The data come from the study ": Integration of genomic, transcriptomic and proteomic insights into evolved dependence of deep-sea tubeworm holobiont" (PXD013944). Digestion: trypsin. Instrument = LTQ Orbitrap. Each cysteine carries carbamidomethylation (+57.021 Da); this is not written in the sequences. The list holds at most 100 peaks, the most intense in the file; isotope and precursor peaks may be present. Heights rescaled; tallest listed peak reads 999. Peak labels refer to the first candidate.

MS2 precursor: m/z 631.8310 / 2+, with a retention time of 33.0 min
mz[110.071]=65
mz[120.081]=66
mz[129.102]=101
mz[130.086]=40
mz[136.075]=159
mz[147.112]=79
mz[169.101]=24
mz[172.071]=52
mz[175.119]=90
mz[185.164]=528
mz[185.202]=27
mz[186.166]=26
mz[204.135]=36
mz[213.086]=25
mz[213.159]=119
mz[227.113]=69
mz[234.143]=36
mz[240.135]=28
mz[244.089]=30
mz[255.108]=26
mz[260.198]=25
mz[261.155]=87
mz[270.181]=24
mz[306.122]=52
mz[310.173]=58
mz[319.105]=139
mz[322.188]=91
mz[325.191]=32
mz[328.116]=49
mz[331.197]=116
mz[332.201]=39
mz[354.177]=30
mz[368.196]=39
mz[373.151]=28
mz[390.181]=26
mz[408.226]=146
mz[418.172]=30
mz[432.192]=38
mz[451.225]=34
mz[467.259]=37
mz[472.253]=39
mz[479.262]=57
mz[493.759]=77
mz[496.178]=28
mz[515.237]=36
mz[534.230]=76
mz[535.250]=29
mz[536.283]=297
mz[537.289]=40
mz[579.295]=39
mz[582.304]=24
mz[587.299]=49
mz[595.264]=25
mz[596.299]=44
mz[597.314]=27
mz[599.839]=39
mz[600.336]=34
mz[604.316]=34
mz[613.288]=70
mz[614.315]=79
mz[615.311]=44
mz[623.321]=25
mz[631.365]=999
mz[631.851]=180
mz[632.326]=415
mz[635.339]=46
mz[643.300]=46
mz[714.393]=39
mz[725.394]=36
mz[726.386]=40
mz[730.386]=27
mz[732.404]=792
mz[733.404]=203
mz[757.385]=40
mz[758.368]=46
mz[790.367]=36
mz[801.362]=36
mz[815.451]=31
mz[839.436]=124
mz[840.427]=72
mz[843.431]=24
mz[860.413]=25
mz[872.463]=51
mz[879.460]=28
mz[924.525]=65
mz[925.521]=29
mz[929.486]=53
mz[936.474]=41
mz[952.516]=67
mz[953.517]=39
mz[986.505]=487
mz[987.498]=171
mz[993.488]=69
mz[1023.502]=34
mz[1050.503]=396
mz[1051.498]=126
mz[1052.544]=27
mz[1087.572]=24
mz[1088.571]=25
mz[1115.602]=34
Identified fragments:
y1 147.112
y2 204.135
y3 261.155
y4 408.226
y5 479.262
y6 536.283
y7 635.339
y8 732.404
y10 936.474
y11 993.488
y12 1050.503
y13++ 582.304
b2 213.159
b3 270.181
y1-H2O 129.102
y1-NH3 130.086
y10-CH4SO 872.463
y11-CH4SO 929.486
y12-CH4SO 986.505
b6-CH4SO 467.259
a2 185.164
p-NH3++ 623.321
internal GGG 172.071
internal GGGM[Oxidation] 319.105
internal PVGAF 472.253
Imm-F 120.081
a2 isotope 186.166
y6 isotope 537.289
y8 isotope 733.404
y12 isotope 1051.498
Interpretation: VIGGGM[Oxidation]PVGAFGGK
Reliability: 99%
Modified residues: oxidation on M6
Monoisotopic mass: 1261.6489 Da
Mass error: -1.1 ppm
Matched intensity: 47%
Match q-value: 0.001
Precursor neutral mass: 1261.647 Da